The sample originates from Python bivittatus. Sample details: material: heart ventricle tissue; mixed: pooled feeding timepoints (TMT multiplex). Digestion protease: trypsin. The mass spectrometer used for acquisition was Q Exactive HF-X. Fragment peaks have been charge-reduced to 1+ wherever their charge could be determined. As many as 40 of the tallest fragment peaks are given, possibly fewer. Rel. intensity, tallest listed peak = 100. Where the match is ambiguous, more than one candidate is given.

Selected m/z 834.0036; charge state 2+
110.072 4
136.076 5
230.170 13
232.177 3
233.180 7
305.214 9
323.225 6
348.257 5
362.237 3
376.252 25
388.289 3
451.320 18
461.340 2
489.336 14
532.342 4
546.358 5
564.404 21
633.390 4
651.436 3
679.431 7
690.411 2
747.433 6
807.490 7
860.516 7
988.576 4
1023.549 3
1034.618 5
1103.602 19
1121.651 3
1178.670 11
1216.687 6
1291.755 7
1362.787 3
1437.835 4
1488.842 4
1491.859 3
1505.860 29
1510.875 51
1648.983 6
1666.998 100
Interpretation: [+304.2071]-AIGSGGIQDLK[+304.2071]
Reliability: very strong, 99%
Chemical formula: C61[13C]14H129N15[15N]4O22
Calculated mass: 1665.9911 Da
Explained intensity: 65%
Backbone bonds with an ion: 10 of 10
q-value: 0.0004
Protein: Exocyst complex component 5 (EXOC5, A0A9F5IA23)
Location: 345-355
Taxon: Python bivittatus
Order not fixed by the main ion series: none
Peak identities:
305.214,whole tag
348.257,a1
376.252,b1
451.320,y1
461.340,a2
489.336,b2
546.358,b3
564.404,y2
633.390,b4
679.431,y3
690.411,b5
747.433,b6
807.490,y4
860.516,b7
988.576,b8
1034.618,y7
1103.602,b9
1121.651,y8
1178.670,y9
1216.687,b10
1291.755,y10
1666.998,parent